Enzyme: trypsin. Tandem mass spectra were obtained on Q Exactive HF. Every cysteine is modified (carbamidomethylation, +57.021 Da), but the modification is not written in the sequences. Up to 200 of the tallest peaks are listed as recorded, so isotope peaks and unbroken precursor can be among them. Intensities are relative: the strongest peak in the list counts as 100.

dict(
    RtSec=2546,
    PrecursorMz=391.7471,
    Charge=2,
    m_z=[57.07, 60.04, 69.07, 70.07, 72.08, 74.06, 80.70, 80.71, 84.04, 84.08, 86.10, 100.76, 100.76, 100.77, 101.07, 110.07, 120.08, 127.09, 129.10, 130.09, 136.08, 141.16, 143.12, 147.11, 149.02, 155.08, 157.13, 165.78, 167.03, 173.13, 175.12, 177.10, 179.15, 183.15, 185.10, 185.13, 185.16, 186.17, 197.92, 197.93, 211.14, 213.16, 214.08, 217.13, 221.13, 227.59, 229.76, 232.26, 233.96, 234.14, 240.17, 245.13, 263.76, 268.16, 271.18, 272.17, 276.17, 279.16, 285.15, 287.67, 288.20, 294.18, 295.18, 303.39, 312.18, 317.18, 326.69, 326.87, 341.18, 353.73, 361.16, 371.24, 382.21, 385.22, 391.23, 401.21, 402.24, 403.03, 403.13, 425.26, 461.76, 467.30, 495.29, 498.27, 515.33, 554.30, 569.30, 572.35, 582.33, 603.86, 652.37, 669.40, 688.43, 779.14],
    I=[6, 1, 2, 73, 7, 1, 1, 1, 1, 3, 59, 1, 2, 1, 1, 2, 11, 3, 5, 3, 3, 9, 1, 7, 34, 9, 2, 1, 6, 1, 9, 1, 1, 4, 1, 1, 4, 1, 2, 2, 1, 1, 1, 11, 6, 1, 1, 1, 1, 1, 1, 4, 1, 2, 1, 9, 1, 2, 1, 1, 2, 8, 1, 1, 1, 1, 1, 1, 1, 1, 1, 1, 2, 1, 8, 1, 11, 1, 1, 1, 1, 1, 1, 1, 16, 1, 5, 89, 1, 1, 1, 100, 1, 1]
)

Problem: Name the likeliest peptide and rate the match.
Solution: IPGINIR
Confidence: 90%
Runners-up: LPGLNLR (10%)
I/L variants: identical fragment masses.

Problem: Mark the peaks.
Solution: y6 (669.40) | y5 (572.35) | imm P (70.07) | imm L/I (86.10) | y4 (515.33) | y3 (402.24) | y1 (175.12) | internal-PG (155.08) | a2 (183.15) | internal-PG-CO (127.09) | internal-PGIN (382.21) | y2 (288.20) | b3 (268.16) | y3-NH3 (385.22) | b2 (211.14) | b5 (495.29) | internal-GIN (285.15) | y6-NH3 (652.37) | a5 (467.30) | a3 (240.17) | y6-NH3^2 (326.69) | y2-NH3 (271.18)

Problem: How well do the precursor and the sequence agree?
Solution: The m/z calculates to 391.7478, so the error is -1.8 ppm.